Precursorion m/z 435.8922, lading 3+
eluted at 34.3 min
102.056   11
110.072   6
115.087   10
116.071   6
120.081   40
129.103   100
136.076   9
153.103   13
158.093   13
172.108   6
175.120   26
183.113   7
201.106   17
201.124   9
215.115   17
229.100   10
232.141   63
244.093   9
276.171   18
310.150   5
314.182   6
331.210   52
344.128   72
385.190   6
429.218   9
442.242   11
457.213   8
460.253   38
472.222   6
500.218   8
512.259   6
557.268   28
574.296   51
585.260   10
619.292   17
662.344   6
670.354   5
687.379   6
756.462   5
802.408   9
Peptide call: FKPMDINEVGR
Conf.: near certain
Also possible: none in contention
Elemental formula: C57H92N16O17S
Theoretical neutral mass: 1304.6547 Da
Error: +0.0 ppm
Bonds covered: 8 of 10
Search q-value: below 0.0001
Order not fixed by the main ion series: F1-K2, P3-M4
Labelled peaks:
* 175.120 = y1
* 232.141 = y2
* 331.210 = y3
* 460.253 = y4
* 574.296 = y5
* 687.379 = y6
* 802.408 = y7
* 276.171 = b2
* 619.292 = b5
* 310.150 = b5^2
* 158.093 = y1-NH3
* 215.115 = y2-NH3
* 314.182 = y3-NH3
* 442.242 = y4-H2O
* 557.268 = y5-NH3
* 670.354 = y6-NH3
* 201.106 = internal-PM-CO
* 229.100 = internal-PM
* 244.093 = internal-NE
* 344.128 = internal-PMD
* 457.213 = internal-PMDI
* 472.222 = internal-KPMD
* 102.056 = imm E
* 120.081 = imm F

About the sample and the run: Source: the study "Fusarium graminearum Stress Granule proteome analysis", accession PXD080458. The sample derives from Fusarium graminearum. Cleaved with trypsin. The spectra were recorded on Q Exactive.